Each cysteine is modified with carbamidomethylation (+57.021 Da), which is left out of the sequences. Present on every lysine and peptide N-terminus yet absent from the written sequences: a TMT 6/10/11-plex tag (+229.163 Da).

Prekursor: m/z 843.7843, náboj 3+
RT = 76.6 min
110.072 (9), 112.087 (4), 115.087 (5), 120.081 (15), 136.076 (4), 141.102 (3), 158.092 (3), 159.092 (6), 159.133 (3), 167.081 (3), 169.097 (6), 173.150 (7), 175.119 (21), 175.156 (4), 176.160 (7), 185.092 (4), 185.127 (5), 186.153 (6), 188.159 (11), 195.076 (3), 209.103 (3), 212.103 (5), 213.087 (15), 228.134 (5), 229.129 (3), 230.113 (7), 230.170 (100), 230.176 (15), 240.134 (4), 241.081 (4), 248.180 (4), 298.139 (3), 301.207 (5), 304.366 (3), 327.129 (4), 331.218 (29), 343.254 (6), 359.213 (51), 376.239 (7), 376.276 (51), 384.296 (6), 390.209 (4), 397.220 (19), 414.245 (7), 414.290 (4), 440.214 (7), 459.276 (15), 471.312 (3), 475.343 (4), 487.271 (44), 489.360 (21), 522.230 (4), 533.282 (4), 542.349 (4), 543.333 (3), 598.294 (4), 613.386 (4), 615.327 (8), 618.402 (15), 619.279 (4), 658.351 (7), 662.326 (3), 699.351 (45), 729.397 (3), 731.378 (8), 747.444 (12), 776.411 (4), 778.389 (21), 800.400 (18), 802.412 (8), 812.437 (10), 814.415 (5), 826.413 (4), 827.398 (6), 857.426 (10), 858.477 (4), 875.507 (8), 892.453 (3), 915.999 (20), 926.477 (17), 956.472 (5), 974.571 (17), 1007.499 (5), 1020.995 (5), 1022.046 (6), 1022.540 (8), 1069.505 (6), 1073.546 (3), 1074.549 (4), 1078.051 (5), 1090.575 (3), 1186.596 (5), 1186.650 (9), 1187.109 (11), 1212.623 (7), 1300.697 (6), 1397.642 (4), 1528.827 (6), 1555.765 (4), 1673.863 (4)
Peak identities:
- whole tag, 230.170
- y1, 376.276
- b1, 359.213
- b4, 699.351
- b2, 487.271
- a1, 331.218
- b11(2+), 778.389
- y2, 489.360
- y13(2+), 915.999
- b6, 926.477
- y6, 974.571
- F immonium, 120.081
- internal PD, 213.087
- y3, 618.402
- a2, 459.276
- y4, 747.444
- b5, 812.437
- y8, 1186.650
- y15(2+) M+1, 1022.540
- y5, 875.507
- b8(2+), 615.327
- internal PDLN, 440.214
- b8-NH3, 1212.623
- y15(2+), 1022.046
- y9, 1300.697
- b15(2+), 1020.995
- internal NP, 212.103
- b14(2+), 956.472
- internal LN, 228.134
- b7 M+1, 1074.549
- y5-NH3, 858.477
- R-NH3 immonium, 112.087
- internal NPD, 327.129
- internal PD-CO, 185.092
- b11, 1555.765
- b7, 1073.546
Possible sequences:
  EQPDLNFRNPDVQEEIK: very high
Modifications: only the fixed ones
Molecular formula: C105[13C]8H179N27[15N]2O36
Calculated monoisotopic mass: 2528.3277 Da
Explained intensity: 62%
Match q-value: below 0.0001
Source protein: Amino acid transporter heavy chain SLC3A1 (SLC3A1, Q07837)
Residues: 281-297
Observed mass: 2528.331 Da

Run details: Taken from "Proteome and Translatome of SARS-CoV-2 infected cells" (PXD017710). Material from Homo sapiens was analysed. Sample conditions: run type: fraction series; material: cells; fraction: 2. Protease for the digest: trypsin. Spectra were recorded on Q Exactive HF using HCD fragmentation.